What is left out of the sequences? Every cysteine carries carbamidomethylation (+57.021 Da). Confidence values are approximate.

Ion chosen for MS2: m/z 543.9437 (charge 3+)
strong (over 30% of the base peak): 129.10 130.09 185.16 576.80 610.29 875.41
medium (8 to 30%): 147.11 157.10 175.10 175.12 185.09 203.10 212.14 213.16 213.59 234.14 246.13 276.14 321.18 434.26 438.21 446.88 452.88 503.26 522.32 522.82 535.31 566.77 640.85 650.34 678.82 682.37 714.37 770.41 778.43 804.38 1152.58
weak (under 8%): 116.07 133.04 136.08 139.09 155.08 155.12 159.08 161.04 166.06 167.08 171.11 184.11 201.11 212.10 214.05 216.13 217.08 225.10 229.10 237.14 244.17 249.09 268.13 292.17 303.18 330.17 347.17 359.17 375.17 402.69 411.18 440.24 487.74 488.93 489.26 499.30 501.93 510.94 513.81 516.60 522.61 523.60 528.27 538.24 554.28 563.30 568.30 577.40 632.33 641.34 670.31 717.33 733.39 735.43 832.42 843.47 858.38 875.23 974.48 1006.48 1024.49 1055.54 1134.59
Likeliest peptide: TTM(ox)KPGGYKSEISSK, 99%
Mods: oxidation on M3
Precursor mass error: +0.8 ppm
Bonds covered: 11 of 14
Protein match: HSac2 domain-containing protein (DPMN_128953, A0A9D4H3U8)
Protein's organism: Dreissena polymorpha
Neutral mass: 1628.809 Da
Fragment ions: y1-H2O = 129.10; y1-NH3 = 130.09; y11++ = 576.80; y6 = 650.34; y11 = 1152.58; a2 = 175.10; y1 = 147.11; y3 = 321.18; y2 = 234.14; int(PGGYK) = 503.26; b2 = 203.10; y4 = 434.26; b2-H2O = 185.09; y12++ = 640.85; y13-CH4SO++ = 682.37; y7 = 778.43; y13++ = 714.37; y10 = 1055.54; Y immonium = 136.08; int(PGGY) = 375.17; y6-H2O = 632.33; y11-H2O = 1134.59; y5 = 563.30; y10++ = 528.27; y2-H2O = 216.13; int(PGG) = 212.10
Likely co-fragmented peptide: IVASYNHQR, 2+, precursor 544.29. Ions: y1 = 175.12; b2 = 213.16; y2 = 303.18; y3 = 440.24; y4 = 554.28; y6 = 804.38; y7 = 875.41; y8 = 974.48

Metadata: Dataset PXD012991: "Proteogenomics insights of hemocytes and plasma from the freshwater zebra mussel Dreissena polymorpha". In terms of species, the sample is from Dreissena polymorpha. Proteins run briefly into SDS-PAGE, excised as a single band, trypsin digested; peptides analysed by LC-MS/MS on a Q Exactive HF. Enzyme used for proteolysis: trypsin.